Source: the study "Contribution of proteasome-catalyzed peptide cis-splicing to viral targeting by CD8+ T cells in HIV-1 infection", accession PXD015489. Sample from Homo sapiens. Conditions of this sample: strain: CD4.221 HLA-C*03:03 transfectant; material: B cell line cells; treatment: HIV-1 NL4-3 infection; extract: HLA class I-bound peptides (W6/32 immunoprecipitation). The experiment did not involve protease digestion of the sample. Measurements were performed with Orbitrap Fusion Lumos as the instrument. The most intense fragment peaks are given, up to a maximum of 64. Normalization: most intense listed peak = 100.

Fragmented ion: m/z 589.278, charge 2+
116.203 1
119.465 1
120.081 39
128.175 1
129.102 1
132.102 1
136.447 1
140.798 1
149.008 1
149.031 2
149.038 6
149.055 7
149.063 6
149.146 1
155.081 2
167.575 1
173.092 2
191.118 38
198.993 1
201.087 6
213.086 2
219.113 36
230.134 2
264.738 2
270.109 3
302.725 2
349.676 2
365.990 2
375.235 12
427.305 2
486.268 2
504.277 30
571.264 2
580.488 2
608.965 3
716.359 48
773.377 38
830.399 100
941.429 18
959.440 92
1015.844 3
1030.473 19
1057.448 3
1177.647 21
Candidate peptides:
1. FAEGGPDERSL - 0.99
Chemical formula: C50H76N14O19; Explained intensity: 67%; Cleavages seen: 8 of 10; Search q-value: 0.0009; From protein: Protein reprimo (RPRM, Q9NS64); Location: 41-51; Species: Homo sapiens; Neutral mass: 1176.541 Da; Order not shown by the fragments: P6-D7, R9-S10
Peaks accounted for: 120.081 is F immonium | 132.102 is y1 | 155.081 is GP internal | 173.092 is AE-CO internal | 191.118 is a2 | 201.087 is AE internal | 213.086 is PD internal | 219.113 is b2 | 270.109 is GPD internal | 349.676 is y6-H2O^2 | 375.235 is y3 | 486.268 is y4-H2O | 504.277 is y4 | 716.359 is y6 | 773.377 is y7 | 830.399 is y8 | 1030.473 is y10